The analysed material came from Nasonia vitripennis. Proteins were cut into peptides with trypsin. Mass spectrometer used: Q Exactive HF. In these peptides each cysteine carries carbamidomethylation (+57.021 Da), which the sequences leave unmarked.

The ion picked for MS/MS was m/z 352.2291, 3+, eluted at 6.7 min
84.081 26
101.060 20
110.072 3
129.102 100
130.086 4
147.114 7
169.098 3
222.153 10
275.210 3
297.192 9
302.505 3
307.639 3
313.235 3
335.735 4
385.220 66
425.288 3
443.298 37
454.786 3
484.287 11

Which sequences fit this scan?
1. RIDVKPAKK: secure, 99%

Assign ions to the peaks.
84.081 -> immonium K-NH3 | 129.102 -> y1-H2O | 130.086 -> y1-NH3 | 147.114 -> y1 | 169.098 -> int PA | 222.153 -> y4 2+ | 275.210 -> y2 | 297.192 -> int KPA | 335.735 -> y6 2+ | 385.220 -> b3 | 425.288 -> y4-H2O | 443.298 -> y4 | 454.786 -> b8 2+ | 484.287 -> b4

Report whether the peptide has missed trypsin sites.
Yes, 2; the enzyme did not cut after R1 and K8.

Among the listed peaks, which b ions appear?
b3, b4 and b8.